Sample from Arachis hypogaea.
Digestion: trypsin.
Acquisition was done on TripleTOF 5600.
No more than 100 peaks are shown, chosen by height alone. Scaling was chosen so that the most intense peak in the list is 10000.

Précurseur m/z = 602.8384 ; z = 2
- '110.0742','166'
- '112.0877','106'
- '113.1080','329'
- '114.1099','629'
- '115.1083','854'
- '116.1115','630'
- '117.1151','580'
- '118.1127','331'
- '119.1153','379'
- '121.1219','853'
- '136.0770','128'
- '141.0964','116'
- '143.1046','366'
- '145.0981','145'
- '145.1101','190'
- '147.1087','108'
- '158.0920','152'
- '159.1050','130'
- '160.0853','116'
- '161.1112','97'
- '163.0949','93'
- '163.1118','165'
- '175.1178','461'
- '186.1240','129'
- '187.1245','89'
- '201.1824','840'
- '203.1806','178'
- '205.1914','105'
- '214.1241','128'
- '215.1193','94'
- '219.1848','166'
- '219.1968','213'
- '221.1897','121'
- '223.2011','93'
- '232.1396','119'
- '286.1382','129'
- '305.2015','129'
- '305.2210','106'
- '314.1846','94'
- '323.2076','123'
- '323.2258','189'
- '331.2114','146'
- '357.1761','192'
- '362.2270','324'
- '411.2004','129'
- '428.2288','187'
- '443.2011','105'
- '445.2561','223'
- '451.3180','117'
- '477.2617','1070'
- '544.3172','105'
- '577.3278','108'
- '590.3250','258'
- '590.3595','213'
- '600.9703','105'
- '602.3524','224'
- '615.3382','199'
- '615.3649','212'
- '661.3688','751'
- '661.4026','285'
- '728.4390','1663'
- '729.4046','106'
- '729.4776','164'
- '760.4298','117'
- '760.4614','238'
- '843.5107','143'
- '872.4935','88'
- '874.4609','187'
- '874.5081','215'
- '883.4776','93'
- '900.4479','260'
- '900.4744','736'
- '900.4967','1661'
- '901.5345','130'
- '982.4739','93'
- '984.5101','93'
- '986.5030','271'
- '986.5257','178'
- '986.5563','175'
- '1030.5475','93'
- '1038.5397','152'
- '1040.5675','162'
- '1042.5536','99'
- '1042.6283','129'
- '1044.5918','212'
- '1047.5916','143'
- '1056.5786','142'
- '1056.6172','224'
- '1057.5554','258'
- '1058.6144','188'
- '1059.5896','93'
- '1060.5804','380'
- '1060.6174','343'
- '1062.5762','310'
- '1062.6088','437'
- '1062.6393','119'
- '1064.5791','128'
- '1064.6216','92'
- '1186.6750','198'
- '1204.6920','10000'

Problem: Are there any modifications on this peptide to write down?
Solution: Yes. To report: an iTRAQ 8-plex tag on the N-terminus.

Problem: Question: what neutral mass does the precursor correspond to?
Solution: 1203.662 Da, i.e. (m/z − 1.00728) × 2.

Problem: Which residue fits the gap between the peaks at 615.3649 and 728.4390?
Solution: Subtraction gives 113.0741, which matches the residue mass of leucine or isoleucine (L/I) (113.0841).

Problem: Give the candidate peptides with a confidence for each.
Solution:
* [iTRAQ8plex]-GDLAVNVGR (secure)

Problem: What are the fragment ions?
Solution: 112.0877: immonium R-17, 113.1080: tag reporter, 114.1099: tag reporter, 115.1083: tag reporter, 116.1115: tag reporter, 117.1151: tag reporter, 118.1127: tag reporter, 119.1153: tag reporter, 121.1219: tag reporter, 158.0920: y1-17, 175.1178: y1, 215.1193: y2-17, 232.1396: y2, 314.1846: y3-17, 331.2114: y3, 362.2270: b1, 428.2288: y4-17, 445.2561: y4, 477.2617: b2, 544.3172: y5, 590.3595: b3, 615.3649: y6, 661.3688: b4, 728.4390: y7, 760.4614: b5, 874.5081: b6, 1030.5475: b8, 1204.6920: prec

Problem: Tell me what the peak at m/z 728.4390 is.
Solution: The annotation at m/z 728.4390 is y7, which stands for the last 7 residues (LAVNVGR), charge 1+.

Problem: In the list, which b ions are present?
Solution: b1, b2, b3, b4, b5, b6 and b8.

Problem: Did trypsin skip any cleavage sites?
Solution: No.